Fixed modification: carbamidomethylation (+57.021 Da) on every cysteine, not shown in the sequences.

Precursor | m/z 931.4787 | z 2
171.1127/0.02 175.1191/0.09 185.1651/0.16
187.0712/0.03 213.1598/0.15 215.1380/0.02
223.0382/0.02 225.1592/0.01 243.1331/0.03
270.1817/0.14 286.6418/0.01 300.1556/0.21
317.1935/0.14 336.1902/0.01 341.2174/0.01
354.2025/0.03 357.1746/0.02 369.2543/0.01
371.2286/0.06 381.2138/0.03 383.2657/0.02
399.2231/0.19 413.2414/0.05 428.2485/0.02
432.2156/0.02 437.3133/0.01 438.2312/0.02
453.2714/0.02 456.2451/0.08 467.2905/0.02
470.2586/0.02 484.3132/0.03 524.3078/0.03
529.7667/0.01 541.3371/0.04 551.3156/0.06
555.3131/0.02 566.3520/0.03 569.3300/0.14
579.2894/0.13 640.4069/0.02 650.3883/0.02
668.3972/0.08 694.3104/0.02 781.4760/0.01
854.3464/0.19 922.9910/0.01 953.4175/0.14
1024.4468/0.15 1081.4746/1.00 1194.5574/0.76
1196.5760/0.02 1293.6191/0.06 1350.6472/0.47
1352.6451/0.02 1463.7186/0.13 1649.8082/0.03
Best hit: VLGELGVLGAVCDFDAAR
Posterior probability: 0.99
Not ruled out: none found
PTMs: only the fixed ones
Formula: C81H132N22O26S
Theoretical neutral mass: 1860.9404 Da
Intensity explained: 91%
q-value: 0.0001
Measured neutral mass: 1860.943 Da
Order not shown by the fragments: V1-L2
Fragment matches:
mz,ion
1081.4746,y(10)+
1194.5574,y(11)+
1350.6472,y(13)+
300.1556,int. LGE
854.3464,y(7)+
399.2231,b(4)+
185.1651,a(2)+
1024.4468,y(9)+
213.1598,b(2)+
953.4175,y(8)+
317.1935,y(3)+
569.3300,b(6)+
270.1817,b(3)+
579.2894,y(5)+
1463.7186,y(14)+
175.1191,y(1)+
668.3972,b(7)+
1293.6191,y(12)+
371.2286,a(4)+
551.3156,b(6)-H2O+
413.2414,int. LGEL
541.3371,a(6)+
381.2138,b(4)-H2O+
1649.8082,y(16)+
187.0712,int. GE
243.1331,int. EL
383.2657,int. LGVL
694.3104,y(6)+
357.1746,int. GELG
171.1127,int. LG
650.3883,b(7)-H2O+
640.4069,a(7)+
215.1380,int. EL-CO
432.2156,y(4)+
781.4760,b(8)+
341.2174,int. VLGA

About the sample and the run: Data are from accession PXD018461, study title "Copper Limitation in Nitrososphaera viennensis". The material is from Nitrososphaera viennensis EN76. Sample details: strain: EN76; material: cells; treatment: copper limitation (TETA chelator); time: 13 days; extract: TRIzol protein extract. Peptides were generated by digestion with trypsin. Instrument for these spectra: Q Exactive Plus. Note that fragments of known charge are reported as if singly charged.